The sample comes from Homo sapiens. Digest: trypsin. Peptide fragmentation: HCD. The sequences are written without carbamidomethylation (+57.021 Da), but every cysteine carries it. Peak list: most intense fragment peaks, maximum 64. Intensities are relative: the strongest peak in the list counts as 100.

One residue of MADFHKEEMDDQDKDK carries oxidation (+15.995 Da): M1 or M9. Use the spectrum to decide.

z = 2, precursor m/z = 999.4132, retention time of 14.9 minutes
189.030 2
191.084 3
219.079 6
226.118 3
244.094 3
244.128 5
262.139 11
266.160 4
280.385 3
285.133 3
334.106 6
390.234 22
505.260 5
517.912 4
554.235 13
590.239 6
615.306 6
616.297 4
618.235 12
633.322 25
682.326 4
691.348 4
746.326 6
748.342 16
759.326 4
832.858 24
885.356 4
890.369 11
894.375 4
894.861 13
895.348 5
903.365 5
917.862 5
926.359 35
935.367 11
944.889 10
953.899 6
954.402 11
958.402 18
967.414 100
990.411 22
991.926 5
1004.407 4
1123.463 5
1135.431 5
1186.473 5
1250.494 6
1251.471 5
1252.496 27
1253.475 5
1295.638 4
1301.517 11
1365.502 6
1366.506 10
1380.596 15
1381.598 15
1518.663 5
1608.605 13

y13 2+ at 832.858, y10 at 1252.496 and y11 at 1380.596 can be matched with the modification on M1, but not with it on M9. Localized to M1: M(+15.99)ADFHKEEMDDQDKDK.

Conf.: 0.99
Fragment ions: 191.084 [a2], 219.079 [b2], 244.094 [internal DQ], 244.128 [y2-H2O], 262.139 [y2], 266.160 [internal HK], 285.133 [internal FH], 334.106 [b3], 390.234 [y3], 505.260 [y4], 554.235 [b5-CH4SO], 590.239 [a5], 615.306 [y5-H2O], 616.297 [y5-NH3], 618.235 [b5], 633.322 [y5], 682.326 [b6-CH4SO], 746.326 [b6], 748.342 [y6], 759.326 [y12 2+], 832.858 [y13 2+], 890.369 [y14 2+], 917.862 [b15-NH3 2+], 926.359 [b15 2+], 967.414 [p-CH4SO 2+], 990.411 [p-H2O 2+], 1004.407 [b8], 1123.463 [y9], 1186.473 [b10-CH4SO], 1250.494 [b10], 1252.496 [y10], 1365.502 [b11], 1380.596 [y11], 1381.598 [y11 isotope], 1608.605 [b13]